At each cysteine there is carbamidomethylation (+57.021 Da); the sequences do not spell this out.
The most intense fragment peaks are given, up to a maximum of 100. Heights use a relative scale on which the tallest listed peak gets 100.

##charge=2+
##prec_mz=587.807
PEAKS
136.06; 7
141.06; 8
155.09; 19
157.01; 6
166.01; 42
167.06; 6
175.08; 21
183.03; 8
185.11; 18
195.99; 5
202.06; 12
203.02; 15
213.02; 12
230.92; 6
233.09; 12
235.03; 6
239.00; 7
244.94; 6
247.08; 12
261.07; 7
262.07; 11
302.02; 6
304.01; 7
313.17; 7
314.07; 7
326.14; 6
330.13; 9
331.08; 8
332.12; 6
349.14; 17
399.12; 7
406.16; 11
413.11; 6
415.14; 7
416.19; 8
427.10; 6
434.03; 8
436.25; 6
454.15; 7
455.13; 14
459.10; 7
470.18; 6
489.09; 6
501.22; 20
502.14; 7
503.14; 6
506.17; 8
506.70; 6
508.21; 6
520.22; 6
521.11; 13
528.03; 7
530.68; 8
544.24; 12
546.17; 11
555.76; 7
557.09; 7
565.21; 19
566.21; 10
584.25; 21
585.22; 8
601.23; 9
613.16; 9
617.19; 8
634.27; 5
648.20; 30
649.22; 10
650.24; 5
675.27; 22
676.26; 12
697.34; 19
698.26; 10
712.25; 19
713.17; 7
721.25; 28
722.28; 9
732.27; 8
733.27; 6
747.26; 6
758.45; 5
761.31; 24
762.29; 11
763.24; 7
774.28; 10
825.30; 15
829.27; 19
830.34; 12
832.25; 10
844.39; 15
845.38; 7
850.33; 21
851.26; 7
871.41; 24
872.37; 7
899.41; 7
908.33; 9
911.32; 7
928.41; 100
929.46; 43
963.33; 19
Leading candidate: VM[+15.9949]GPVMQQLR 99%
Mods: oxidation on M2; Monoisotopic mass: 1173.5998 Da; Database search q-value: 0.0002; From protein: GatB/Yqey (Tery_0596, Q118N4); Taxon: Trichodesmium erythraeum; Precursor neutral mass: 1173.599 Da
Peak identities: 928.41 is y8, 929.46 is y8 isotope, 871.41 is y7, 675.27 is y5, 175.08 is y1, 247.08 is b2, 544.24 is y4, 676.26 is y5 isotope, 774.28 is y6, 613.16 is b6-H2O, 416.19 is y3, 304.01 is b3, 911.32 is y8-NH3, 872.37 is y7 isotope, 399.12 is y3-NH3, 157.01 is y1-H2O

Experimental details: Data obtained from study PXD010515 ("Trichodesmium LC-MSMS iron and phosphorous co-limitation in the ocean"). Source organism: Trichodesmium erythraeum IMS101. Recorded for this sample: strain: IMS101. Digest: trypsin. Acquisition instrument: Orbitrap Fusion. Fragments were measured at unit resolution, so match them within 0.5 m/z.